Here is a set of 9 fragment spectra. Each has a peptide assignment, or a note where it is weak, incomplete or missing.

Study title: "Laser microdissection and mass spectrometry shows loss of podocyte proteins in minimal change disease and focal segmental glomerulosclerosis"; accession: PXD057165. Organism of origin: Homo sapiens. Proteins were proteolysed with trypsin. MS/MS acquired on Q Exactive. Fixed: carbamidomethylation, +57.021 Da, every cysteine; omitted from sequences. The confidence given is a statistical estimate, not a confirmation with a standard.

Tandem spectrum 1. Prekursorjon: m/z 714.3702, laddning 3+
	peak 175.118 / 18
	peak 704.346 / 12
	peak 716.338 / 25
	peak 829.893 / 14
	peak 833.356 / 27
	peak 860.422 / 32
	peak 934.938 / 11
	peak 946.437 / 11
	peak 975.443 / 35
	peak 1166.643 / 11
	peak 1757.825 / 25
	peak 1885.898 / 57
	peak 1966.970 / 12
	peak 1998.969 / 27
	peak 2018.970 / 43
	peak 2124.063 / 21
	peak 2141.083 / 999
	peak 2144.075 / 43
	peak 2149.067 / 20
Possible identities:
#1 K[Methyl]IQVLQQQADDAEERAER 40%
Peak annotations:
	peak 175.118 / 18 [y1]
	peak 704.346 / 12 [n/a]
	peak 716.338 / 25 [n/a]
	peak 829.893 / 14 [y14 2+]
	peak 833.356 / 27 [n/a]
	peak 860.422 / 32 [y7]
	peak 934.938 / 11 [y16-NH3 2+]
	peak 946.437 / 11 [n/a]
	peak 975.443 / 35 [y8]
	peak 1166.643 / 11 [b10]
	peak 1757.825 / 25 [y15]
	peak 1885.898 / 57 [y16]
	peak 1966.970 / 12 [b17]
	peak 1998.969 / 27 [y17]
	peak 2018.970 / 43 [n/a]
	peak 2124.063 / 21 [n/a]
	peak 2141.083 / 999 [precursor]
	peak 2144.075 / 43 [n/a]
	peak 2149.067 / 20 [n/a]

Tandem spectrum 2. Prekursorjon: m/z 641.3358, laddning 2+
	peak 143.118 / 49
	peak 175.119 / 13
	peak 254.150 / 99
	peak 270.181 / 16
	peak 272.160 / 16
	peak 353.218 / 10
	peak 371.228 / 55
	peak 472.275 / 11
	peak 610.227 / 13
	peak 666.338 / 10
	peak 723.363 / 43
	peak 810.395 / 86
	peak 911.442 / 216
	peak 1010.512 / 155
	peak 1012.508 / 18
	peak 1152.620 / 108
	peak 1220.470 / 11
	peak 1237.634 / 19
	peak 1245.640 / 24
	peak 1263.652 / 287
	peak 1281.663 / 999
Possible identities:
#1 EK[Methyl]VTSGSTTTTR 80%
#2 E[Methyl]KVTSGSTTTTR 5%
Peak annotations under the best match:
	peak 143.118 / 49 [n/a]
	peak 175.119 / 13 [y1]
	peak 254.150 / 99 [b2-H2O]
	peak 270.181 / 16 [n/a]
	peak 272.160 / 16 [b2]
	peak 353.218 / 10 [b3-H2O]
	peak 371.228 / 55 [b3]
	peak 472.275 / 11 [b4]
	peak 610.227 / 13 [n/a]
	peak 666.338 / 10 [y6]
	peak 723.363 / 43 [y7]
	peak 810.395 / 86 [y8]
	peak 911.442 / 216 [y9]
	peak 1010.512 / 155 [y10]
	peak 1012.508 / 18 [n/a]
	peak 1152.620 / 108 [y11]
	peak 1220.470 / 11 [n/a]
	peak 1237.634 / 19 [n/a]
	peak 1245.640 / 24 [n/a]
	peak 1263.652 / 287 [n/a]
	peak 1281.663 / 999 [precursor]

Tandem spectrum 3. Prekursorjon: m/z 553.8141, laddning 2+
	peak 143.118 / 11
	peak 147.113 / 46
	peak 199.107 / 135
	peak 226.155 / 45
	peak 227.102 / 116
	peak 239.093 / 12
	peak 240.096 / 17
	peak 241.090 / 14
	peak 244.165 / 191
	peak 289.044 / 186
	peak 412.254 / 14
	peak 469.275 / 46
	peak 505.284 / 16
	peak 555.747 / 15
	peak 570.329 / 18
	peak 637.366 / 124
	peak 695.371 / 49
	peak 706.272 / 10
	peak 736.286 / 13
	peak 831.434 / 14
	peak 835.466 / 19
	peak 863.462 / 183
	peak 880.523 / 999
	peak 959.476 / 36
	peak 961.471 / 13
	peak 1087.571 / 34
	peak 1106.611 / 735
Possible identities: no confident match

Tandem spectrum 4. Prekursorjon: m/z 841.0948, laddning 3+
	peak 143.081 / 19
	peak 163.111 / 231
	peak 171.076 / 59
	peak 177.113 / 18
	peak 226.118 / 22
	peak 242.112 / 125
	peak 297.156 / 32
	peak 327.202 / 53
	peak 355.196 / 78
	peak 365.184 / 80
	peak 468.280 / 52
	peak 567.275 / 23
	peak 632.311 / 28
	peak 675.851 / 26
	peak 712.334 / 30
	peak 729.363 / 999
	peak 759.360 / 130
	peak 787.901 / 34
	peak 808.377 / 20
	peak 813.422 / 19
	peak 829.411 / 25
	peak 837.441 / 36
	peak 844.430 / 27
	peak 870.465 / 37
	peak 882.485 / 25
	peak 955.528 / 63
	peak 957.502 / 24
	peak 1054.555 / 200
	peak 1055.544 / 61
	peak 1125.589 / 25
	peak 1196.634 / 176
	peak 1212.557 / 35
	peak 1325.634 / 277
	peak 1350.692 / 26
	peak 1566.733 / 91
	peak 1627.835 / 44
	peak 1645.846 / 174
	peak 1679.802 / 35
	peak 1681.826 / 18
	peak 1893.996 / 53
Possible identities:
#1 GP[Oxidation]TGIEGFP[Oxidation]GPP[Oxidation]GLP[Oxidation]GAIIPGQTGNR 20%
#2 GPTGIEGFP[Oxidation]GP[Oxidation]P[Oxidation]GLP[Oxidation]GAIIPGQTGNR 20%
Peak annotations under the best match:
	peak 143.081 / 19 [a2]
	peak 163.111 / 231 [n/a]
	peak 171.076 / 59 [b2]
	peak 177.113 / 18 [n/a]
	peak 226.118 / 22 [n/a]
	peak 242.112 / 125 [int. P[Oxidation]GA]
	peak 297.156 / 32 [n/a]
	peak 327.202 / 53 [n/a]
	peak 355.196 / 78 [int. LP[Oxidation]GA]
	peak 365.184 / 80 [y7 2+]
	peak 468.280 / 52 [int. P[Oxidation]GAII]
	peak 567.275 / 23 [n/a]
	peak 632.311 / 28 [y6]
	peak 675.851 / 26 [n/a]
	peak 712.334 / 30 [y7-NH3]
	peak 729.363 / 999 [y7]
	peak 759.360 / 130 [n/a]
	peak 787.901 / 34 [n/a]
	peak 808.377 / 20 [n/a]
	peak 813.422 / 19 [n/a]
	peak 829.411 / 25 [n/a]
	peak 837.441 / 36 [n/a]
	peak 844.430 / 27 [n/a]
	peak 870.465 / 37 [n/a]
	peak 882.485 / 25 [n/a]
	peak 955.528 / 63 [y9]
	peak 957.502 / 24 [n/a]
	peak 1054.555 / 200 [n/a]
	peak 1055.544 / 61 [n/a]
	peak 1125.589 / 25 [y23 2+]
	peak 1196.634 / 176 [y12]
	peak 1212.557 / 35 [b13]
	peak 1325.634 / 277 [b14]
	peak 1350.692 / 26 [n/a]
	peak 1566.733 / 91 [b17]
	peak 1627.835 / 44 [n/a]
	peak 1645.846 / 174 [n/a]
	peak 1679.802 / 35 [b18]
	peak 1681.826 / 18 [n/a]
	peak 1893.996 / 53 [y19]

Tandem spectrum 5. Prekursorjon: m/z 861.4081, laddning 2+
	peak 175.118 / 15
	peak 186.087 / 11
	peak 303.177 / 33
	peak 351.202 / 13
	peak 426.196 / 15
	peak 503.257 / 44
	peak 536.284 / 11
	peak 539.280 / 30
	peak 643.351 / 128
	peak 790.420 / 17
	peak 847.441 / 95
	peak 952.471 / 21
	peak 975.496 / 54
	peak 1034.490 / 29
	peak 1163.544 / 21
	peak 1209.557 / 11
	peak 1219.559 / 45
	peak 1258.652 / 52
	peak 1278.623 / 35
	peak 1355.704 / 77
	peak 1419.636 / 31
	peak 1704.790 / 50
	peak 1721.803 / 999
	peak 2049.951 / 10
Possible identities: no confident match

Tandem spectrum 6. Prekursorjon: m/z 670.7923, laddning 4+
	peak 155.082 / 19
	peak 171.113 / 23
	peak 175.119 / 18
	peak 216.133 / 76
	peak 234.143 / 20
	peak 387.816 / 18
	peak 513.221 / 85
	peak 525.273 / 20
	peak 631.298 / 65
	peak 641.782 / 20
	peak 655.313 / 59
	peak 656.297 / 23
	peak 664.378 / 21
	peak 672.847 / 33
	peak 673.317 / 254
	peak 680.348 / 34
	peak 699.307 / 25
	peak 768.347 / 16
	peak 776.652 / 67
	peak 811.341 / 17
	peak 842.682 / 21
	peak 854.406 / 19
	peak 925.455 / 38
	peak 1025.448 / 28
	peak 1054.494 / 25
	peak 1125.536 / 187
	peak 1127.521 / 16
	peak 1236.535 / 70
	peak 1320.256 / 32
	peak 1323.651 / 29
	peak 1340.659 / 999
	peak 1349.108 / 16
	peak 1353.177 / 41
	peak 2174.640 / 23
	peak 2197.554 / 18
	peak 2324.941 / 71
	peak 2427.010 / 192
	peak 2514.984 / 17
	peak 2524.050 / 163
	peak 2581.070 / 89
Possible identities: not identified

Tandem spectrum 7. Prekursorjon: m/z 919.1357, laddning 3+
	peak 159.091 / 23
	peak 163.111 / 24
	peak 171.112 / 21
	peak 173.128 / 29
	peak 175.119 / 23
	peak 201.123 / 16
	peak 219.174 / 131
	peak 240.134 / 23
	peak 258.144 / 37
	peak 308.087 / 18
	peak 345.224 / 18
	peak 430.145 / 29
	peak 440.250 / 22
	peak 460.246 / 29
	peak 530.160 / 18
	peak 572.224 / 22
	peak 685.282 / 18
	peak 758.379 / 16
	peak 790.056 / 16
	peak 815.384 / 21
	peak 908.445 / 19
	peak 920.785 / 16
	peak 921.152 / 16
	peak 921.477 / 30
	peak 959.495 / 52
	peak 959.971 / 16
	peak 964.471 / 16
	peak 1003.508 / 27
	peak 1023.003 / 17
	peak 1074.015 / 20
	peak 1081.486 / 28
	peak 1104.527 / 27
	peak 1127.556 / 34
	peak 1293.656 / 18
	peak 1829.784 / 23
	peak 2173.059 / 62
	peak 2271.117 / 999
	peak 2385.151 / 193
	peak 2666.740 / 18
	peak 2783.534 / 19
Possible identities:
#1 GISLNPEQWSQLK[Methyl]EQISDIDDAVR 25%
#2 GISLNPEQWSQLKE[Methyl]QISDIDDAVR 10%
Peak annotations under the best match:
	peak 159.091 / 23 [imm W]
	peak 163.111 / 24 [n/a]
	peak 171.112 / 21 [b2]
	peak 173.128 / 29 [int. IS-CO]
	peak 175.119 / 23 [y1]
	peak 201.123 / 16 [int. IS]
	peak 219.174 / 131 [n/a]
	peak 240.134 / 23 [b3-H2O]
	peak 258.144 / 37 [b3]
	peak 308.087 / 18 [n/a]
	peak 345.224 / 18 [y3]
	peak 430.145 / 29 [n/a]
	peak 440.250 / 22 [n/a]
	peak 460.246 / 29 [y4]
	peak 530.160 / 18 [n/a]
	peak 572.224 / 22 [n/a]
	peak 685.282 / 18 [n/a]
	peak 758.379 / 16 [n/a]
	peak 790.056 / 16 [n/a]
	peak 815.384 / 21 [n/a]
	peak 908.445 / 19 [n/a]
	peak 920.785 / 16 [n/a]
	peak 921.152 / 16 [n/a]
	peak 921.477 / 30 [n/a]
	peak 959.495 / 52 [n/a]
	peak 959.971 / 16 [n/a]
	peak 964.471 / 16 [n/a]
	peak 1003.508 / 27 [y9]
	peak 1023.003 / 17 [y17 2+]
	peak 1074.015 / 20 [n/a]
	peak 1081.486 / 28 [n/a]
	peak 1104.527 / 27 [n/a]
	peak 1127.556 / 34 [y19-NH3 2+]
	peak 1293.656 / 18 [n/a]
	peak 1829.784 / 23 [n/a]
	peak 2173.059 / 62 [n/a]
	peak 2271.117 / 999 [y19]
	peak 2385.151 / 193 [y20]
	peak 2666.740 / 18 [n/a]
	peak 2783.534 / 19 [n/a]

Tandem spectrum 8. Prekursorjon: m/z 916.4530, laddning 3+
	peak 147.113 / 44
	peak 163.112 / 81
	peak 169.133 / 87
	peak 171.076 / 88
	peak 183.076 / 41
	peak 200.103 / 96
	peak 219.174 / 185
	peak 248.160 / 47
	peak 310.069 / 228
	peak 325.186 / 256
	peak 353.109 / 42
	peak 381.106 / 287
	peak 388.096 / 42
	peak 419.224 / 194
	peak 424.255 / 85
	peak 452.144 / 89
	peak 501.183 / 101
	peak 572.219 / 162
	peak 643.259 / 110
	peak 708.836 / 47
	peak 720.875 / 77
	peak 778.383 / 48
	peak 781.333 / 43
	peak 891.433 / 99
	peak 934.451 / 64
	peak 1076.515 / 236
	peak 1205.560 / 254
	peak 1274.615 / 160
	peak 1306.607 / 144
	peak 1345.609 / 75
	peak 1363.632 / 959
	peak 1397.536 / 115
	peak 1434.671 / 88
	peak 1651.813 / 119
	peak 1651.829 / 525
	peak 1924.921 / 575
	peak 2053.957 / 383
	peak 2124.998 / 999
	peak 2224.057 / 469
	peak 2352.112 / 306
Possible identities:
#1 AQPVQVAEGSEPDGFWEALGGK[Methyl]AAYR 20%
#2 AQPVQVAEGSEPDGFWE[Methyl]ALGGKAAYR 5%
#3 AQPVQVAEGSEPD[Methyl]GFWEALGGKAAYR 5%
Peak annotations under the best match:
	peak 147.113 / 44 [n/a]
	peak 163.112 / 81 [n/a]
	peak 169.133 / 87 [n/a]
	peak 171.076 / 88 [n/a]
	peak 183.076 / 41 [b2-NH3]
	peak 200.103 / 96 [b2]
	peak 219.174 / 185 [n/a]
	peak 248.160 / 47 [n/a]
	peak 310.069 / 228 [n/a]
	peak 325.186 / 256 [int. QPV]
	peak 353.109 / 42 [n/a]
	peak 381.106 / 287 [n/a]
	peak 388.096 / 42 [n/a]
	peak 419.224 / 194 [n/a]
	peak 424.255 / 85 [int. PVQV]
	peak 452.144 / 89 [n/a]
	peak 501.183 / 101 [n/a]
	peak 572.219 / 162 [n/a]
	peak 643.259 / 110 [n/a]
	peak 708.836 / 47 [n/a]
	peak 720.875 / 77 [n/a]
	peak 778.383 / 48 [n/a]
	peak 781.333 / 43 [n/a]
	peak 891.433 / 99 [n/a]
	peak 934.451 / 64 [y17 2+]
	peak 1076.515 / 236 [n/a]
	peak 1205.560 / 254 [n/a]
	peak 1274.615 / 160 [y24 2+]
	peak 1306.607 / 144 [n/a]
	peak 1345.609 / 75 [n/a]
	peak 1363.632 / 959 [n/a]
	peak 1397.536 / 115 [n/a]
	peak 1434.671 / 88 [n/a]
	peak 1651.813 / 119 [n/a]
	peak 1651.829 / 525 [y15]
	peak 1924.921 / 575 [y18]
	peak 2053.957 / 383 [y19]
	peak 2124.998 / 999 [y20]
	peak 2224.057 / 469 [y21]
	peak 2352.112 / 306 [y22]

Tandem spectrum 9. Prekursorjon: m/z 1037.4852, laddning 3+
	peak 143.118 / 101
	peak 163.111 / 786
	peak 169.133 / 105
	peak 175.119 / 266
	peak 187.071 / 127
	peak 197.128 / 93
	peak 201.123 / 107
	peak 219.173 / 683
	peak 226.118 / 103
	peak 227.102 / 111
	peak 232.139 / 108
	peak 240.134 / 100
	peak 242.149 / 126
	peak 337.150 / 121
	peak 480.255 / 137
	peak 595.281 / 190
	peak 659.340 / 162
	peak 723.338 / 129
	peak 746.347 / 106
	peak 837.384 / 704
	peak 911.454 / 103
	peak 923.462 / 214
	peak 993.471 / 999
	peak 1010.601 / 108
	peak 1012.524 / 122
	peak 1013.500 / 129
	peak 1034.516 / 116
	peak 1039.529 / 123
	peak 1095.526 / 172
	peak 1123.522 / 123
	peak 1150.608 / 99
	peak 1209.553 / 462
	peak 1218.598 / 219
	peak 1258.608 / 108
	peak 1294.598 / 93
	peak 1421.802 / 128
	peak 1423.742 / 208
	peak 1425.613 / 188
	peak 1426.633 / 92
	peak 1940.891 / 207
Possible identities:
#1 PLECPVFPTELAFALDTSEGVNQDTFGR 90%
Formula: C138H208N34O46S
Peak annotations:
	peak 143.118 / 101 [n/a]
	peak 163.111 / 786 [n/a]
	peak 169.133 / 105 [n/a]
	peak 175.119 / 266 [y1]
	peak 187.071 / 127 [n/a]
	peak 197.128 / 93 [n/a]
	peak 201.123 / 107 [n/a]
	peak 219.173 / 683 [n/a]
	peak 226.118 / 103 [n/a]
	peak 227.102 / 111 [n/a]
	peak 232.139 / 108 [y2]
	peak 240.134 / 100 [n/a]
	peak 242.149 / 126 [n/a]
	peak 337.150 / 121 [n/a]
	peak 480.255 / 137 [y4]
	peak 595.281 / 190 [y5]
	peak 659.340 / 162 [int. PTELAF]
	peak 723.338 / 129 [y6]
	peak 746.347 / 106 [n/a]
	peak 837.384 / 704 [y7]
	peak 911.454 / 103 [n/a]
	peak 923.462 / 214 [n/a]
	peak 993.471 / 999 [y9]
	peak 1010.601 / 108 [n/a]
	peak 1012.524 / 122 [n/a]
	peak 1013.500 / 129 [n/a]
	peak 1034.516 / 116 [n/a]
	peak 1039.529 / 123 [n/a]
	peak 1095.526 / 172 [n/a]
	peak 1123.522 / 123 [n/a]
	peak 1150.608 / 99 [n/a]
	peak 1209.553 / 462 [y11]
	peak 1218.598 / 219 [n/a]
	peak 1258.608 / 108 [n/a]
	peak 1294.598 / 93 [n/a]
	peak 1421.802 / 128 [n/a]
	peak 1423.742 / 208 [n/a]
	peak 1425.613 / 188 [y13]
	peak 1426.633 / 92 [n/a]
	peak 1940.891 / 207 [n/a]